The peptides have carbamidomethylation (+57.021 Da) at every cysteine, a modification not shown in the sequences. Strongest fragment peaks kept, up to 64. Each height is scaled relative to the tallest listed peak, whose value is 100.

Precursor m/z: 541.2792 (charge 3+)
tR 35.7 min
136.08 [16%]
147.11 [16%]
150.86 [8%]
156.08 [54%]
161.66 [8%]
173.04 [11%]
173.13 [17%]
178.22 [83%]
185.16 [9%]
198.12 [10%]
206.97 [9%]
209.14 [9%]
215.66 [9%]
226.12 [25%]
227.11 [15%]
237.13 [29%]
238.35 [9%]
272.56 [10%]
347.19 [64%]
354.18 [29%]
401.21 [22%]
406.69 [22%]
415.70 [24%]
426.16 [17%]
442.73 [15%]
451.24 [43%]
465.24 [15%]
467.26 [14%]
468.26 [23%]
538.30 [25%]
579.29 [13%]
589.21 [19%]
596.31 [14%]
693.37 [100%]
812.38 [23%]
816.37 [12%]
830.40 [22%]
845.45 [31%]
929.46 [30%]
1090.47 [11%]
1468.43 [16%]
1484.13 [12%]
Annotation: immonium Y = 136.08 | y1 = 156.08 | y4-NH3²⁺ = 226.12 | y2 = 227.11 | y6²⁺ = 347.19 | int PQQ = 354.18 | b7-H2O²⁺ = 406.69 | b7²⁺ = 415.70 | b4 = 426.16 | y4-NH3 = 451.24 | b8²⁺ = 465.24 | int PQQL = 467.26 | y4 = 468.26 | int PQQLA = 538.30 | y5-NH3 = 579.29 | b5 = 589.21 | y5 = 596.31 | y6 = 693.37 | b7-H2O = 812.38 | b7 = 830.40 | b8 = 929.46
First choice: CGAHYKLVPQQLAH (0.99)
Modifications: only the fixed ones; Calculated mass: 1620.8195 Da; Error: -2.3 ppm; Cleavages seen: 8 of 13; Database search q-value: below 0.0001; From protein: Cytochrome c oxidase subunit 5B, mitochondrial (COX5B, P10606); Position in protein: 116-129; Taxon: Homo sapiens; Observed mass: 1620.816 Da; Order not shown by the fragments: C1-H4, K6-L7, Q11-L12

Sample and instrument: The biological material was derived from Homo sapiens. Sample conditions: material: retinal pigment epithelium, organelle-enriched fraction; clinical group: no AMD (Minnesota Grading System stage 1). Digestion enzyme: trypsin. The spectra were recorded on Orbitrap Fusion Lumos.